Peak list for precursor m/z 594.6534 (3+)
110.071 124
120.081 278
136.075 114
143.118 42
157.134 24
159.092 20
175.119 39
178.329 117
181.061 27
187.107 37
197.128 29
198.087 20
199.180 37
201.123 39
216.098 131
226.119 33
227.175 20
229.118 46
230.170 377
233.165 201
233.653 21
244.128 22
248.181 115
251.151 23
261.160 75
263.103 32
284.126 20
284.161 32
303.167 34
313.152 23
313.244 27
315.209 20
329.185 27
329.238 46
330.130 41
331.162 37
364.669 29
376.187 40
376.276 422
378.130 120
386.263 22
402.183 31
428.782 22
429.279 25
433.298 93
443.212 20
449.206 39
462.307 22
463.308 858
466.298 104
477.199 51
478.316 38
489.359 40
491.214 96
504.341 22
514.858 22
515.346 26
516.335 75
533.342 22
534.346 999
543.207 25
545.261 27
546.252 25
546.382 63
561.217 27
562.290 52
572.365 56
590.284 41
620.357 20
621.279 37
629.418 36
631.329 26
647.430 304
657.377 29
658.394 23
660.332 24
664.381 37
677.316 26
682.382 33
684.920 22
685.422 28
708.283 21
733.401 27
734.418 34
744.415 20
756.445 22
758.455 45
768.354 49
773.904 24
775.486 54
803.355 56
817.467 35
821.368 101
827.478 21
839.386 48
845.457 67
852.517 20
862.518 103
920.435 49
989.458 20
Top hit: IFDDVSSGVSQLASK(tmt) (99%)
Chemical formula: C75[13C]4H129N18[15N]O27 | Calculated mass: 1780.9410 Da | Share of listed intensity explained: 66% | Species: Homo sapiens | Measured neutral mass: 1780.938 Da | Stretches of unproven order: I1-F2, S7-G8
Assigned peaks: y3 (534.346); y2 (463.308); y1 (376.276); cleaved tag (230.170); y4 (647.430); immonium F (120.081); a2 (233.165); internal SQ (216.098); internal FDD (378.130); y6 (862.518); b8 (821.368); b4 (491.214); b2 (261.160); y3-H2O (516.335); b8-H2O (803.355); y5 (775.486); a5 (562.290); internal FDDV (477.199); b9 (920.435); y5-NH3 (758.455); b5 (590.284); internal DDV (330.130); b3 (376.187); internal VS (187.107); internal VSSG (331.162); y4-H2O (629.418); internal SGV-H2O (226.119); internal FD (263.103); internal SQL (329.185); b6 (677.316); internal SGV (244.128); internal SQ-H2O (198.087); b10-H2O (989.458)

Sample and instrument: The sample derives from Homo sapiens. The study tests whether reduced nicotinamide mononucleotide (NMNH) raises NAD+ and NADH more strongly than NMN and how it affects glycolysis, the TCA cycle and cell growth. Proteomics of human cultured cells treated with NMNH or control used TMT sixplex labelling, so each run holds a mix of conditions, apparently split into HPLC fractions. Recorded for this sample: material: cultured cells. Protein cleavage by trypsin. Acquisition: HCD on Orbitrap Fusion Lumos.